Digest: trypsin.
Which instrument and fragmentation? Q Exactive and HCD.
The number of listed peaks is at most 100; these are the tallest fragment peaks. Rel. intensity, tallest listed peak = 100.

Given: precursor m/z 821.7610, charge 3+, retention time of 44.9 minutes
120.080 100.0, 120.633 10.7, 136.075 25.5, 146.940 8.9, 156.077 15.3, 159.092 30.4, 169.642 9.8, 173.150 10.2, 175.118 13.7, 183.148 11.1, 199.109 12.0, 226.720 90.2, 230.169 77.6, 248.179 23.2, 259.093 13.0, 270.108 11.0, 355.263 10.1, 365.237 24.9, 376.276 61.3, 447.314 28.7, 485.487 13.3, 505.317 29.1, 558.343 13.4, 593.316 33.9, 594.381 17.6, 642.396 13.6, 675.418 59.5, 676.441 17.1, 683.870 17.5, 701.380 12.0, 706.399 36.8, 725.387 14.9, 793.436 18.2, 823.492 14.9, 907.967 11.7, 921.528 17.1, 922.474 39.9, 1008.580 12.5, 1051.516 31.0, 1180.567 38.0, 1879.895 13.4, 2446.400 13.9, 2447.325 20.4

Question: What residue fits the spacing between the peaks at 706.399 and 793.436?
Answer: Between the peaks lies a gap of 87.037, matching serine (S), for which the residue mass is 87.032.

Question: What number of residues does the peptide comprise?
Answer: 17 residues long.

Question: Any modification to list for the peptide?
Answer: Yes, this peptide has a TMT 6/10/11-plex tag on the N-terminus and a TMT 6/10/11-plex tag on K17.

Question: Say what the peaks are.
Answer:
120.080 → imm(F)
136.075 → imm(Y)
230.169 → tag ion
259.093 → int(EE)
376.276 → y(1)
505.317 → y(2)
593.316 → b(3)
675.418 → y(4)
706.399 → b(4)
793.436 → b(5)
922.474 → b(6)
1008.580 → y(7)
1051.516 → b(7)
1180.567 → b(8)

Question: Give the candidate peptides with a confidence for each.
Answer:
  (+229.16)-EAYLSEEEFQSVFGIEK(+229.16) | 0.99

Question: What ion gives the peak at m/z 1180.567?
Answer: m/z 1180.567 is b(8): the first 8 residues (EAYLSEEE), charge 1+.

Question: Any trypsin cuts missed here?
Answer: It has none.

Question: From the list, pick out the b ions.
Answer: b3, b4, b5, b6, b7 and b8.

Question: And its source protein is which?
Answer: Villin-2 (VLN2, O81644), residues 939 to 955; the same sequence is also encoded elsewhere (other genes: 2).